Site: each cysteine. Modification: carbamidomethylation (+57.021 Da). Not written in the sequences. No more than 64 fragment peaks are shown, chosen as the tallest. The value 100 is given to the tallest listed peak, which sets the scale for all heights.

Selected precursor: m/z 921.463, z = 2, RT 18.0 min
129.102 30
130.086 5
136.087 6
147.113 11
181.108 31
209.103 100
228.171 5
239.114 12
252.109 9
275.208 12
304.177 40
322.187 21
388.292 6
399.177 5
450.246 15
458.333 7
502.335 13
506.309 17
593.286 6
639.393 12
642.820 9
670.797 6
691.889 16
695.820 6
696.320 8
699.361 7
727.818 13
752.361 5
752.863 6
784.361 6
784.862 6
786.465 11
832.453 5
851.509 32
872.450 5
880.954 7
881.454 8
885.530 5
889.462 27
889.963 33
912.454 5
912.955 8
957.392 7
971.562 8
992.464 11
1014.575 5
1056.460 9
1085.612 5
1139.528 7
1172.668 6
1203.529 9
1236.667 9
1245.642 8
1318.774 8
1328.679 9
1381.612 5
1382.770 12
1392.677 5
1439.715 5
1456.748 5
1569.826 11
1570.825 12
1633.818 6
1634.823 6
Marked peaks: 129.102 is y1-H2O | 130.086 is y1-NH3 | 147.113 is y1 | 181.108 is a2 | 209.103 is b2 | 252.109 is HN internal | 275.208 is y2 | 304.177 is b3-H2O | 322.187 is b3 | 388.292 is y3 | 399.177 is FHN internal | 450.246 is b4 | 502.335 is y4 | 639.393 is y5 | 670.797 is b11 2+ | 727.818 is b12 2+ | 752.361 is y12-NH3 2+ | 752.863 is y12-NH3 2+ iso1 | 784.361 is b13 2+ | 784.862 is b13 2+ iso1 | 786.465 is y6 | 885.530 is y7 | 889.462 is p-CH4SO 2+ | 889.963 is p-CH4SO 2+ iso1 | 912.454 is p-H2O 2+ | 912.955 is p-NH3 2+ | 957.392 is b8 | 992.464 is b9-CH4SO | 1014.575 is y8 | 1056.460 is b9 | 1085.612 is y9 | 1139.528 is b10-CH4SO | 1203.529 is b10 | 1245.642 is y10 | 1328.679 is y11-CH4SO | 1392.677 is y11 | 1569.826 is y13-CH4SO | 1570.825 is y13-CH4SO iso1 | 1633.818 is y13 | 1634.823 is y13 iso1
Proposed peptide: HALQM[Oxidation]CAEVFHNLKK
Assignment confidence: 99%
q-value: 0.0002
Source protein: Enolase (eno, A3DBQ5)
Species: Acetivibrio thermocellus
Precursor neutral mass: 1840.911 Da
Stretches of unproven order: H1-A2

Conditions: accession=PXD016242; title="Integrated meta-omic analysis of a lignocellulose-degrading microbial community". Sample details: organism: SEM1b microbial consortium (Ruminiclostridium thermocellum, Coprothermobacter proteolyticus, Methanothermobacter thermautotrophicus and others); material: cells from culture; medium: spruce cellulose medium; time: 23 h. Protein cleavage by trypsin. Precursors were fragmented using HCD; instrument: Q Exactive.